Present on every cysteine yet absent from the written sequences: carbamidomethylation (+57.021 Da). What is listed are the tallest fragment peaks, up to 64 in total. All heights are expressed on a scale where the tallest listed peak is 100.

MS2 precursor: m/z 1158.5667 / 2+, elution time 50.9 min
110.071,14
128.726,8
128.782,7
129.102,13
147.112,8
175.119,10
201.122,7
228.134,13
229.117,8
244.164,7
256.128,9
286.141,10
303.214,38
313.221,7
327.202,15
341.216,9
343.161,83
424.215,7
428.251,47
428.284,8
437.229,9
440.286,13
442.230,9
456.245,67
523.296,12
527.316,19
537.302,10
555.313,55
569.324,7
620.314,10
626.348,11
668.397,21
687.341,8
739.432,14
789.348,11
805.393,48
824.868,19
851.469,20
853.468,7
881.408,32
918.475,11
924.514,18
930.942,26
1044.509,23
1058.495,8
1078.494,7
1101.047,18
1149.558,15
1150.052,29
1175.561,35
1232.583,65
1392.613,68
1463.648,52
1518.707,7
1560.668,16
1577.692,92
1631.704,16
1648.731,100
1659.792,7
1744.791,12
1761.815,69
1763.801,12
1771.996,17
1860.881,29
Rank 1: DLGGIVLANACGPCIGQW(ox)DRK, 75%
Ions assigned:
129.102: y1-18
147.112: y1
201.122: a2
228.134: internal LGG
229.117: b2
286.141: b3
303.214: y2
327.202: internal GGIV
341.216: internal LGGI
343.161: b4
428.251: a5
456.245: b5
527.316: a6
537.302: b6-18
555.313: b6
620.314: y4
668.397: b7
739.432: b8
789.348: y13^2+
805.393: y6
824.868: y14^2+
881.408: y15^2+
918.475: y7
924.514: b10
930.942: y16^2+
1044.509: y19^2+
1101.047: y20^2+
1149.558: prec-18^2+
1150.052: prec-17^2+
1175.561: y9
1232.583: y10
1392.613: y11
1463.648: y12
1560.668: y13-17
1577.692: y13
1631.704: y14-17
1648.731: y14
1744.791: y15-17
1761.815: y15
1860.881: y16

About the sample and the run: The analysed material came from Homo sapiens. Digestion enzyme: trypsin. Instrument and fragmentation method: Q Exactive, HCD.